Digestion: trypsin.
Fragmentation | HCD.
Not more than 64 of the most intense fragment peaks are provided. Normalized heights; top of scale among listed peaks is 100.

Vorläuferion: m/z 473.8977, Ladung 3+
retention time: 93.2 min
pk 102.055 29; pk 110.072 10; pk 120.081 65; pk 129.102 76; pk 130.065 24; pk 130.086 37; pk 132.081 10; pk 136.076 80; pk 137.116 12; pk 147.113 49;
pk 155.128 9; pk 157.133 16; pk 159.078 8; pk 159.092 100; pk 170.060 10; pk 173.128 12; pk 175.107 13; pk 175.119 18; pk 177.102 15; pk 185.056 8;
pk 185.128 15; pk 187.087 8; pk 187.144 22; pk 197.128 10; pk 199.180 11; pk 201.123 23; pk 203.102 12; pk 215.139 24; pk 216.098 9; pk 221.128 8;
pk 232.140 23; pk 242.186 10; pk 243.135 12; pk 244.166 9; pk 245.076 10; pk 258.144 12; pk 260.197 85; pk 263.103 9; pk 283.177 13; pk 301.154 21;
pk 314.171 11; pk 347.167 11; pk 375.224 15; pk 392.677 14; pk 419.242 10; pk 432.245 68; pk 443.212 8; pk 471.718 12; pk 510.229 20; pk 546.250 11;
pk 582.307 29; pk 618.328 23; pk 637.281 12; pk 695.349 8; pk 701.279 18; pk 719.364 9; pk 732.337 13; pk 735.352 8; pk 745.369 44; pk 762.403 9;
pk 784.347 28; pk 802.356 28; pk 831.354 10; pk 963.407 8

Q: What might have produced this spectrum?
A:
  GGTLKDDDWGN(deam)IK [99%]

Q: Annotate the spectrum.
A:
ion	m/z
y1-H2O	129.10
y1-NH3	130.09
y1	147.11
immonium W	159.09
b3	216.10
y2-H2O	242.19
y2	260.20
y5-NH3^2	301.15
y3	375.22
b8-H2O^2	392.68
y4	432.25
y9^2	546.25
y5	618.33
b12^2	637.28
b8-H2O	784.35
b8	802.36
y7-NH3	831.35
y8	963.41

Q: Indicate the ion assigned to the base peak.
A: m/z 159.092: immonium W, the immonium ion of tryptophan.

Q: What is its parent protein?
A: Ubiquitin carboxyl-terminal hydrolase 14 (USP14, P54578), residues 50 to 62.